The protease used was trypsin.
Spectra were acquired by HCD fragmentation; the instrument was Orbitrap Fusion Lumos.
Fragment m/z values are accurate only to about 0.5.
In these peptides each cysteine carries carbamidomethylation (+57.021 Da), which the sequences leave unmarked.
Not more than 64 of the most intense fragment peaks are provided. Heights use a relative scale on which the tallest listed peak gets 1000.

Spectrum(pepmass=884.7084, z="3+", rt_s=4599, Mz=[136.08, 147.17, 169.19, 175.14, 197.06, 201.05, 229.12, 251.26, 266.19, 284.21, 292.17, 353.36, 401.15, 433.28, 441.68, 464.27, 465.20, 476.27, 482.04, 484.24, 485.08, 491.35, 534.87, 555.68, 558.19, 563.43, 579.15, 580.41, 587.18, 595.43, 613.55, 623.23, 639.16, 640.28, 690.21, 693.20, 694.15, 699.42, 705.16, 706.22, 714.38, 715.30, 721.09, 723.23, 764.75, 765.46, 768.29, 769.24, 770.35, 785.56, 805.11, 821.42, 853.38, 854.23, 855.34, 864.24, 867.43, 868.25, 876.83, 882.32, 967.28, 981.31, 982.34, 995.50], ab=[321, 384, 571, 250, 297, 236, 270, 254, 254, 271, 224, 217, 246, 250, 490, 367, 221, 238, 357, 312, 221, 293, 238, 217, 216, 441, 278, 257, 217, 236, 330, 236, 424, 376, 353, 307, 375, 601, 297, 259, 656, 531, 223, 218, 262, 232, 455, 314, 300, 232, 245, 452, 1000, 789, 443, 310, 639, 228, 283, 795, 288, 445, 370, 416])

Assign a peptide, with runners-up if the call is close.
VESHWENIETPVSYQCNDCER
Confidence in the match: 0.99

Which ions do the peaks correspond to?
853.38	y6
882.32	b7
714.38	y11^2
441.68	b7^2
768.29	b6
981.31	y7
639.16	b5
995.50	b8
464.27	y3
613.55	b10^2
136.08	Imm-Y
693.20	y5
491.35	y7^2
579.15	y4
229.12	b2
764.75	y12^2
175.14	y1
201.05	a2

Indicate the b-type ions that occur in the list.
b2, b5, b6, b7, b8 and b10.